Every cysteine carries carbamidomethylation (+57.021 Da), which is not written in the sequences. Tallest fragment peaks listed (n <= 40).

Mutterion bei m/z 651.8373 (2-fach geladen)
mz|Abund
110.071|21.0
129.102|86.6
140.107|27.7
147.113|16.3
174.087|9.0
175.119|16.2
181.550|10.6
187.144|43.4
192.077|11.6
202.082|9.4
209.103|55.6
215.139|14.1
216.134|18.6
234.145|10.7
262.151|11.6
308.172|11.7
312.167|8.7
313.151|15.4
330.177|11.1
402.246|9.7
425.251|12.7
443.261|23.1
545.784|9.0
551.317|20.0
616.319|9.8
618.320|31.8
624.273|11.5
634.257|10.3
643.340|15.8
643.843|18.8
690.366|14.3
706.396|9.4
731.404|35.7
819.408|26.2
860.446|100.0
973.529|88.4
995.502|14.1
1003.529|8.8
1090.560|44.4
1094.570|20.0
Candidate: AHVDEFK[+56.0262]SVSK [fairly high, 90%]
Modified residues: propionylation on K7; Formula: C58H91N15O19; Monoisotopic mass: 1301.6616 Da; Backbone bonds with an ion: 5 of 10; Source protein: UTP--glucose-1-phosphate uridylyltransferase (UGP2, Q16851); Residues: 313-323; Observed mass: 1301.660 Da; Order taken from the database: D4-V9
Ion assignments:
| m/z | ion |
|---|---|
| 110.07 | imm H |
| 129.10 | y1-H2O |
| 147.11 | y1 |
| 209.10 | b2 |
| 216.13 | y2-H2O |
| 234.15 | y2 |
| 308.17 | b3 |
| 616.32 | y10^2 |
| 995.50 | y8 |
| 1094.57 | y9 |

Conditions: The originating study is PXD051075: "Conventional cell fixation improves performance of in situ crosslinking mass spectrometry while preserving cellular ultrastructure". Species in the dataset: Escherichia coli and Homo sapiens. Live, formaldehyde-fixed or fixed+permeabilized A549 cells labeled with 1 mM NHS ester for 30 min, Tris-quenched, formaldehyde reversed by boiling, SP3 cleanup, trypsin digest, C18 ZipTip; nanoLC C18 50 cm, Orbitrap Eclipse DDA stepped HCD. Sample details: strain: A549; material: cells; treatment: no fixation; dose: 1 mM labeling reagent; time: 30 min labeling; medium: Ham's F-12K with 10% FBS. Enzymatic digestion was performed using trypsin. The instrument in this experiment was Orbitrap Eclipse; ions were fragmented by HCD.